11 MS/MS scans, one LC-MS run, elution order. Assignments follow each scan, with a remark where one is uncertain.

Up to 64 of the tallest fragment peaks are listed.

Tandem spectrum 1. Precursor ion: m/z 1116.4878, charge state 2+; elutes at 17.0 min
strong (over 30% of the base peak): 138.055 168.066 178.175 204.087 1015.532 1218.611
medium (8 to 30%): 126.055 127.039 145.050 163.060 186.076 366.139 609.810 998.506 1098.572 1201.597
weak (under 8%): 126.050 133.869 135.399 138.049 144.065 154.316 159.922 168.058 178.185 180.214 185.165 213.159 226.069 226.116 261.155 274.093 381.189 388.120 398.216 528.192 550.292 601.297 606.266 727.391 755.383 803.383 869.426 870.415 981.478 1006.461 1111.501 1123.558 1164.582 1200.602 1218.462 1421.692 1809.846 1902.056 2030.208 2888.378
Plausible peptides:
  VIYQNHN(HexNAc2Hex5)K, fairly confident, 90%
Fragment ions:
  138.055 ox HexNAc fragment
  144.065 ox HexNAc fragment
  168.066 ox HexNAc-2H2O
  185.165 a2
  186.076 ox HexNAc-H2O
  204.087 ox HexNAc
  213.159 b2
  261.155 y2
  366.139 ox HexHexNAc
  381.189 y3-NH3
  398.216 y3
  528.192 ox Hex2HexNAc
  601.297 b5-NH3
  609.810 Y1 2+
  727.391 a6
  755.383 b6
  803.383 y6
  869.426 b7
  1015.532 Y0
  1218.611 Y1
  1421.692 Y2

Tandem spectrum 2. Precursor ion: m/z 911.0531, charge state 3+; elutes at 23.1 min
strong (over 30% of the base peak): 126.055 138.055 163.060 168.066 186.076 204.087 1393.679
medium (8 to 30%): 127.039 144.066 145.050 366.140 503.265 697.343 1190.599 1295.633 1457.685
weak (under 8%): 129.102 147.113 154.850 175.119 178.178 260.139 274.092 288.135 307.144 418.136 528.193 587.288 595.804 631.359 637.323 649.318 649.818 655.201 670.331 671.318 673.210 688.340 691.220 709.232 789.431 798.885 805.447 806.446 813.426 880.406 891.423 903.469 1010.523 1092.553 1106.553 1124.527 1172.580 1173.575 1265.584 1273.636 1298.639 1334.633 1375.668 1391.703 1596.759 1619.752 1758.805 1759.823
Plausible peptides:
  TWN(HexNAc2Hex7)GTKPVC(cam)K, fairly confident, 90%
Fragment ions:
  129.102 y1-H2O
  138.055 ox HexNAc fragment
  144.066 ox HexNAc fragment
  147.113 y1
  168.066 ox HexNAc-2H2O
  186.076 ox HexNAc-H2O
  204.087 ox HexNAc
  260.139 a2
  288.135 b2
  307.144 y2
  366.140 ox HexHexNAc
  503.265 y4
  528.193 ox Hex2HexNAc
  595.804 Y0 2+
  631.359 y5
  670.331 b6-H2O
  671.318 b6-NH3
  688.340 b6
  697.343 Y1 2+
  789.431 y7
  798.885 Y2 2+
  903.469 y8
  1190.599 Y0
  1393.679 Y1
  1596.759 Y2
  1758.805 Y3
  1759.823 Y3 isotope

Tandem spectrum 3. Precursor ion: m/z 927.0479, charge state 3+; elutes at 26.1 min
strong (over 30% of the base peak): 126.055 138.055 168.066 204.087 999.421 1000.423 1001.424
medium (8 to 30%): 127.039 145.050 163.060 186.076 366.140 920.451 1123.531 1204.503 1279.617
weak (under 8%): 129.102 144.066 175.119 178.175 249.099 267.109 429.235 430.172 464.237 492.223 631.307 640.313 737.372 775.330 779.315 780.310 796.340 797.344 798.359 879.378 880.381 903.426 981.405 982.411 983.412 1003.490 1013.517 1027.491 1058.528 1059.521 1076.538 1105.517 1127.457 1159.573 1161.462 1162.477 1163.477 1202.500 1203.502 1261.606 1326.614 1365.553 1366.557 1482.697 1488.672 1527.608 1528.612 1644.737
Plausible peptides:
  EHYLSSVN(HexNAc2Hex8)K, fairly confident, 90%
Fragment ions:
  129.102 y1-H2O
  138.055 ox HexNAc fragment
  144.066 ox HexNAc fragment
  168.066 ox HexNAc-2H2O
  186.076 ox HexNAc-H2O
  204.087 ox HexNAc
  249.099 b2-H2O
  267.109 b2
  366.140 ox HexHexNAc
  430.172 b3
  640.313 Y1 2+
  1076.538 Y0
  1279.617 Y1
  1482.697 Y2
  1644.737 Y3

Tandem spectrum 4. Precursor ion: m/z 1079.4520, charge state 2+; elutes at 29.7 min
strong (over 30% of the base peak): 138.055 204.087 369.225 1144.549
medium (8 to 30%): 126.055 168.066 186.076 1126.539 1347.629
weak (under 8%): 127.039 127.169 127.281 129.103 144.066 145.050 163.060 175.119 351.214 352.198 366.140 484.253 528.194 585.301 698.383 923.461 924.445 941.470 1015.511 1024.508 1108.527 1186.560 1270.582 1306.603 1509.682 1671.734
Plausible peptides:
  EN(HexNAc2Hex5)ITDPPR, fairly confident, 90%
Fragment ions:
  138.055 ox HexNAc fragment
  144.066 ox HexNAc fragment
  168.066 ox HexNAc-2H2O
  175.119 y1
  186.076 ox HexNAc-H2O
  204.087 ox HexNAc
  351.214 y3-H2O
  352.198 y3-NH3
  366.140 ox HexHexNAc
  369.225 y3
  484.253 y4
  528.194 ox Hex2HexNAc
  585.301 y5
  698.383 y6
  941.470 Y0
  1144.549 Y1
  1347.629 Y2
  1509.682 Y3
  1671.734 Y4

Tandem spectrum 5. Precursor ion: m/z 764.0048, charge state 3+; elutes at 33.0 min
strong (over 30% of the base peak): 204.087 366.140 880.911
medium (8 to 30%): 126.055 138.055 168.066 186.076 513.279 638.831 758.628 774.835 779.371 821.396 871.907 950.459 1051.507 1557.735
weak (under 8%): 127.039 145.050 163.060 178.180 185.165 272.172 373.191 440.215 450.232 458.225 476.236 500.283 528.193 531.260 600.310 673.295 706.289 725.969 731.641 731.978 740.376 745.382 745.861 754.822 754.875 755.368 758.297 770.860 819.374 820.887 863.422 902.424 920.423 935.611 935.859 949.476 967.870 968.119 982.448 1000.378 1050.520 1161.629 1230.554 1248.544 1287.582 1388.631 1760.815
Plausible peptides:
  VIC(cam)TGPN(HexNAc2Hex2)DTSPGSPR selected as M+2, fairly confident, 90%
Fragment ions:
  138.055 ox HexNAc fragment
  168.066 ox HexNAc-2H2O
  185.165 a2
  186.076 ox HexNAc-H2O
  204.087 ox HexNAc
  272.172 y2
  366.140 ox HexHexNAc
  373.191 b3
  513.279 y5
  528.193 ox Hex2HexNAc
  531.260 b5
  600.310 y6
  673.295 y13 2+
  779.371 Y0 2+
  880.911 Y1 2+
  982.448 Y2 2+
  1557.735 Y0
  1760.815 Y1

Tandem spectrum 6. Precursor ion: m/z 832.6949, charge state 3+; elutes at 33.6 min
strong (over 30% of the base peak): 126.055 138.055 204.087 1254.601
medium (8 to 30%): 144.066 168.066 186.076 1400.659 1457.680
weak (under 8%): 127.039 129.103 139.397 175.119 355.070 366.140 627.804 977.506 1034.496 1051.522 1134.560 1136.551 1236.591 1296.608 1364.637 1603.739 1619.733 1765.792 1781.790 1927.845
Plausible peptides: no peptide assigned

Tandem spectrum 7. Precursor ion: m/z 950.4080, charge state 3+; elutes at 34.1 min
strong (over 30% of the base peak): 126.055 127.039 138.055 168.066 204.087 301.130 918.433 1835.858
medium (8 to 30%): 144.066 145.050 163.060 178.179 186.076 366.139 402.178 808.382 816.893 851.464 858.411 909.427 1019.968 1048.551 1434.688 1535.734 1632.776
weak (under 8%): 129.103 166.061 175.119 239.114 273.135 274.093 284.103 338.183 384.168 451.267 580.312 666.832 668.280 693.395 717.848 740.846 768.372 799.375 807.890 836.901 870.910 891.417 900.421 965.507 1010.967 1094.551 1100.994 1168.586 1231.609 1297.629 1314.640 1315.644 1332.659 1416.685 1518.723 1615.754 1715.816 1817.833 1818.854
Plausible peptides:
  YHTHEN(HexNAc2Hex5)GTLEIYR, fairly confident, 90%
Fragment ions:
  138.055 ox HexNAc fragment
  144.066 ox HexNAc fragment
  168.066 ox HexNAc-2H2O
  175.119 y1
  186.076 ox HexNAc-H2O
  204.087 ox HexNAc
  239.114 internal HT
  273.135 a2
  301.130 b2
  338.183 y2
  366.139 ox HexHexNAc
  384.168 b3-H2O
  402.178 b3
  451.267 y3
  580.312 y4
  666.832 y11 2+
  668.280 b5
  693.395 y5
  816.893 Y0 2+
  851.464 y7
  918.433 Y1 2+
  965.507 y8
  1019.968 Y2 2+
  1094.551 y9
  1100.994 Y3 2+
  1231.609 y10
  1314.640 y11-H2O
  1315.644 y11-H2O isotope
  1332.659 y11
  1632.776 Y0
  1835.858 Y1

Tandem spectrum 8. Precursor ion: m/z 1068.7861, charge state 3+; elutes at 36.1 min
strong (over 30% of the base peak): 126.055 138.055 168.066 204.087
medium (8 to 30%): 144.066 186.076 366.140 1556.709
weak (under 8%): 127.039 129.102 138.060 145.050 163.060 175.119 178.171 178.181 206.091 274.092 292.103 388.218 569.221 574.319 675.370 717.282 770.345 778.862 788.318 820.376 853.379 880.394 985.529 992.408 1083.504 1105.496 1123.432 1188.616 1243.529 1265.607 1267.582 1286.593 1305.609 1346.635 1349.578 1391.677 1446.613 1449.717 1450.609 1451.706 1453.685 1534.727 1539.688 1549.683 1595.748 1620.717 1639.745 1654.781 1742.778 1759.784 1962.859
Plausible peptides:
  YTSDPN(HexNAc4Hex4NeuAc1)VTSVGPSK selected as M+1, fairly confident, 90%
Fragment ions:
  129.102 y1-H2O
  138.055 ox HexNAc fragment
  144.066 ox HexNAc fragment
  168.066 ox HexNAc-2H2O
  186.076 ox HexNAc-H2O
  204.087 ox HexNAc
  274.092 ox NeuAc-H2O
  292.103 ox NeuAc
  366.140 ox HexHexNAc
  388.218 y4
  574.319 y6
  675.370 y7
  985.529 y10
  1451.706 Y0
  1654.781 Y1

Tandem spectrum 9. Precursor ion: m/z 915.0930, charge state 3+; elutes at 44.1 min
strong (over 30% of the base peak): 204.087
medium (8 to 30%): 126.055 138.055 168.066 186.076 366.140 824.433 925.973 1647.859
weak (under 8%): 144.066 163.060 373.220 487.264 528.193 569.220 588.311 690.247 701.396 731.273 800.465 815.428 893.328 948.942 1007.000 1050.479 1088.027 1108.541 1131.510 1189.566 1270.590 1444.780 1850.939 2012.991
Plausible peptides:
  AN(HexNAc4Hex3)STGTLVITNPTR, fairly confident, 90%
Fragment ions:
  138.055 ox HexNAc fragment
  144.066 ox HexNAc fragment
  168.066 ox HexNAc-2H2O
  186.076 ox HexNAc-H2O
  204.087 ox HexNAc
  366.140 ox HexHexNAc
  373.220 y3
  487.264 y4
  528.193 ox Hex2HexNAc
  588.311 y5
  701.396 y6
  800.465 y7
  824.433 Y1 2+
  925.973 Y2 2+
  1007.000 Y3 2+
  1088.027 Y4 2+
  1444.780 Y0
  1647.859 Y1
  1850.939 Y2
  2012.991 Y3

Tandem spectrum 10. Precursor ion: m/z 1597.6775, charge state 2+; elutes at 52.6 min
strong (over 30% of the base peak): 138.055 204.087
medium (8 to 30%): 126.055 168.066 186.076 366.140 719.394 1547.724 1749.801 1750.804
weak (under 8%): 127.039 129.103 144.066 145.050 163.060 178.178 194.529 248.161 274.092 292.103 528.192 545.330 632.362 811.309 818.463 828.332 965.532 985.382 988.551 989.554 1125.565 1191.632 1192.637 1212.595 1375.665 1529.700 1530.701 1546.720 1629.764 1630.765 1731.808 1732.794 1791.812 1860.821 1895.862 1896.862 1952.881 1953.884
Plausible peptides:
  GNYSC(cam)FVSSPSITK carrying about 1648 Da of N-glycan of unsettled composition, fairly confident, 90%
Fragment ions:
  129.103 y1-H2O
  138.055 ox HexNAc fragment
  144.066 ox HexNAc fragment
  168.066 ox HexNAc-2H2O
  186.076 ox HexNAc-H2O
  204.087 ox HexNAc
  248.161 y2
  366.140 ox HexHexNAc
  528.192 ox Hex2HexNAc
  545.330 y5
  632.362 y6
  719.394 y7
  811.309 b7-NH3
  818.463 y8
  828.332 b7
  965.532 y9
  985.382 b9-NH3
  1125.565 y10
  1212.595 y11
  1375.665 y12
  1546.720 Y0
  1547.724 Y0 isotope
  1749.801 Y1
  1750.804 Y1 isotope
  1895.862 Y1+Fuc
  1896.862 Y1+Fuc isotope
  1952.881 Y2
  1953.884 Y2 isotope

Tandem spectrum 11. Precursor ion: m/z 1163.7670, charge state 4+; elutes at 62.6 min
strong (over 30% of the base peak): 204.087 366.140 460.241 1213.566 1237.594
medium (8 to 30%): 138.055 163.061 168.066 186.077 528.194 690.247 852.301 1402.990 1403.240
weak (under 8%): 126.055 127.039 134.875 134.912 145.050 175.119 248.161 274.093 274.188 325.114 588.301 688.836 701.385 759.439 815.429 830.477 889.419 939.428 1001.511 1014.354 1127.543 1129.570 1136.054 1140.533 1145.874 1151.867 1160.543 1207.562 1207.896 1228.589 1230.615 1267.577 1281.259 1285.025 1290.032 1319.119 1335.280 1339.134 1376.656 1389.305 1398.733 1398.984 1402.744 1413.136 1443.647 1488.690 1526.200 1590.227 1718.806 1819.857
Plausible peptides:
  VSPDHQPQPQYVSYNQSSYTQWNLQPDTK carrying about 1216 Da of N-glycan of unsettled composition, fairly confident, 90%
Fragment ions:
  138.055 ox HexNAc fragment
  168.066 ox HexNAc-2H2O
  186.077 ox HexNAc-H2O
  204.087 ox HexNAc
  248.161 y2
  366.140 ox HexHexNAc
  460.241 y4
  528.194 ox Hex2HexNAc
  588.301 y5
  688.836 b12 2+
  701.385 y6
  815.429 y7
  889.419 b8
  1001.511 y8
  1129.570 y9
  1145.874 Y0 3+
  1230.615 y10
  1281.259 Y2 3+
  1335.280 Y3 3+
  1376.656 b12
  1389.305 Y4 3+
  1488.690 b25 2+
  1819.857 Y1 2+

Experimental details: Experimental condition: organism: Mus musculus; material: brain; treatment: untreated; extract: MAX glycopeptide enrichment. Proteolysis was carried out with trypsin. Fragmentation was carried out by HCD, with Orbitrap Fusion Lumos as the instrument.